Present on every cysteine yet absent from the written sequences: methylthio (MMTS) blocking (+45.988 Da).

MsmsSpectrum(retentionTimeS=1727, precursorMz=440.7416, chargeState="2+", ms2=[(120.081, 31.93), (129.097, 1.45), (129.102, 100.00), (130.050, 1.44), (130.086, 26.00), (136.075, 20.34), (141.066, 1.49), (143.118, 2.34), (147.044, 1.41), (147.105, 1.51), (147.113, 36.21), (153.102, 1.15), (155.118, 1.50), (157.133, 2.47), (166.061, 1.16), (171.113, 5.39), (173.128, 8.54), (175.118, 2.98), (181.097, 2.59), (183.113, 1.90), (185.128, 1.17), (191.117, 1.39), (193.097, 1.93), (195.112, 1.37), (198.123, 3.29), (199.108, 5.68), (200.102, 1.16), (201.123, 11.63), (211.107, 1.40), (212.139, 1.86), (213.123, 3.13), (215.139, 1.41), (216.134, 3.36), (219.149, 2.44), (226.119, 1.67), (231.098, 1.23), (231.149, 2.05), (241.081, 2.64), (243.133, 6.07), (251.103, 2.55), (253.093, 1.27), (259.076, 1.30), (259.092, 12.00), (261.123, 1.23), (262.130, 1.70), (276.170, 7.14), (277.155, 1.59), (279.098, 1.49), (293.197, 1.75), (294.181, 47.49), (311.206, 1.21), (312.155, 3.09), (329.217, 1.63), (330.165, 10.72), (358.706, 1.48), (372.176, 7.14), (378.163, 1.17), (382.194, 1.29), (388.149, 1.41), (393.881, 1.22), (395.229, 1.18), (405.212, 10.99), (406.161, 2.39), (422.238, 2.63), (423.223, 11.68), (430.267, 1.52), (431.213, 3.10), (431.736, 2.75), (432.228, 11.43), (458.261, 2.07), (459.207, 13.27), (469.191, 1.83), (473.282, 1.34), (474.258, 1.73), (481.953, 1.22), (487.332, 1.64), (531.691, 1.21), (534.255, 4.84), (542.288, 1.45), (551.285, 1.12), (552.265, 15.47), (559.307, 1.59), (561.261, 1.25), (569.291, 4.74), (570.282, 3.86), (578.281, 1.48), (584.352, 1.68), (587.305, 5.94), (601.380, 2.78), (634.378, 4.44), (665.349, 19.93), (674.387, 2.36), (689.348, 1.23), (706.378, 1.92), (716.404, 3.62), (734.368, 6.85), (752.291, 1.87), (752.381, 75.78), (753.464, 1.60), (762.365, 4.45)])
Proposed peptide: KSLEEFK
Certainty: firm, 99%
Modifications: none | Molecular formula: C40H65N9O13 | Cleavages seen: 6 of 6 | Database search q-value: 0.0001
Interpreted peaks:
* 120.08 = immonium F
* 129.10 = y1-H2O+
* 130.09 = y1-NH3+
* 147.11 = y1+
* 173.13 = internal SL-CO
* 183.11 = internal SL-H2O
* 198.12 = b2-H2O+
* 199.11 = b2-NH3+
* 201.12 = internal SL
* 215.14 = internal LE-CO
* 216.13 = b2+
* 231.10 = internal EE-CO
* 241.08 = internal EE-H2O
* 243.13 = internal LE
* 259.09 = internal EE
* 276.17 = y2-H2O+
* 277.16 = y2-NH3+
* 294.18 = y2+
* 311.21 = b3-H2O+
* 312.16 = internal SLE-H2O
* 329.22 = b3+
* 330.17 = internal SLE
* 372.18 = internal LEE
* 388.15 = internal EEF-H2O
* 405.21 = y3-H2O+
* 406.16 = internal EEF
* 423.22 = y3+
* 430.27 = a4+
* 431.74 = precursor-H2O++
* 432.23 = precursor-NH3++
* 458.26 = b4+
* 459.21 = internal SLEE
* 534.26 = y4-H2O+
* 552.27 = y4+
* 559.31 = a5+
* 569.29 = b5-H2O+
* 570.28 = b5-NH3+
* 587.31 = b5+
* 665.35 = y5+
* 706.38 = a6+
* 734.37 = b6+
* 752.38 = y6+

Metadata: This sample is of Marchantia polymorpha origin. The protein sample was treated with trypsin for digestion. Measured on Orbitrap Exploris 480 (HCD).